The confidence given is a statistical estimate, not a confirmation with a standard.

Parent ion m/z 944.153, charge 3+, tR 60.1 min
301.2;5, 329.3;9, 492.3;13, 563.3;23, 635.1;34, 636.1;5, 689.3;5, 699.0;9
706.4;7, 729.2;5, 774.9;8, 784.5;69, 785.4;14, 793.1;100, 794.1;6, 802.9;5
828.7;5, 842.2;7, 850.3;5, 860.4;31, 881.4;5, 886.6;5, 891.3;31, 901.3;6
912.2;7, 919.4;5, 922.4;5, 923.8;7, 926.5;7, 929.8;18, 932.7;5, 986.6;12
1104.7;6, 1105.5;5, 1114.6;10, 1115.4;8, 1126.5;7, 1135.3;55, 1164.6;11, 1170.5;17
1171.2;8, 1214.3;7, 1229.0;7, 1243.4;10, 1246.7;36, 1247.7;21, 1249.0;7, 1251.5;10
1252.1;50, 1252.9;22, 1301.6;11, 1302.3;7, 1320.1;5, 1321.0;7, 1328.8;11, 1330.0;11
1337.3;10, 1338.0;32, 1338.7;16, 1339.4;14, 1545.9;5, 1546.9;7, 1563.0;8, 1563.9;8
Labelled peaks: no assignments
Sequences that fit: no reliable match
Observed mass: 2829.437 Da

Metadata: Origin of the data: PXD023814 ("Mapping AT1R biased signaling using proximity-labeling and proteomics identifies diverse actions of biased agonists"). Species: Homo sapiens. Experimental condition: material: cells (streptavidin-enriched proximity-labeled proteins); genotype: doxycycline-inducible AT1R-APEX overexpression; extract: biotin-streptavidin enrichment; method: TMT multiplexed labeling, Orbitrap. Enzyme used for proteolysis: trypsin. Spectra were acquired by CID fragmentation. Fragment m/z values are accurate only to about 0.5.